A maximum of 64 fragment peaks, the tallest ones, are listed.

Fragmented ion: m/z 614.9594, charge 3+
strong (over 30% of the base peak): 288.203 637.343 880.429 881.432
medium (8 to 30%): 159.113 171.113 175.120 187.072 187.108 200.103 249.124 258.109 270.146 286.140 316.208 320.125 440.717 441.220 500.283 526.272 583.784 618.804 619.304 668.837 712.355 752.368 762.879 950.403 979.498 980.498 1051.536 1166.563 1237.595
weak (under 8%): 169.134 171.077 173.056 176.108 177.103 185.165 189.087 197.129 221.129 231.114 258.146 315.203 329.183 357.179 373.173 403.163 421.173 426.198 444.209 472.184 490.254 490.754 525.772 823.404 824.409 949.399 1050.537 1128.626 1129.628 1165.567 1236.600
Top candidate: DGFTSVADAVGADHPDIR
Assignment confidence: 99%
Alternative assignments: nothing close
Calculated mass: 1841.8544 Da
Precursor error: +1.1 ppm
Intensity explained: 61%
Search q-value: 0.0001
Protein: Dihydroorotate dehydrogenase (quinone), mitochondrial (CHLRE_03g199423v5, A0A2K3DZJ5)
Residues: 377-394
Species: Chlamydomonas reinhardtii
Order not shown by the fragments: D1-G2, S5-V6, P15-D16
Annotated peaks: int. SV-28 159.113 | int. TS-18 171.077 | int. VA 171.113 | b2 173.056 | y1 175.120 | int. AD 187.072 | int. SV 187.108 | int. TS 189.087 | int. FT-28 221.129 | int. FT-18 231.114 | int. FT 249.124 | int. ADA 258.109 | int. SVA 258.146 | int. VAD 286.140 | y2 288.203 | b3 320.125 | int. VADA 357.179 | int. SVAD 373.173 | b4-18 403.163 | b4 421.173 | y8(2+) 440.717 | y8(2+) M+1 441.220 | y9(2+) 490.254 | y9(2+) M+1 490.754 | y4 500.283 | y10(2+) 525.772 | y12(2+) 618.804 | y5 637.343 | y6 752.368 | y7 823.404 | y7 M+1 824.409 | y8 880.429 | y9 979.498 | y10 1050.537 | y11 1165.567 | y12 1236.600

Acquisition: The sample derives from Chlamydomonas reinhardtii. The proteins were cleaved with trypsin. The instrument in this experiment was Orbitrap Exploris 480.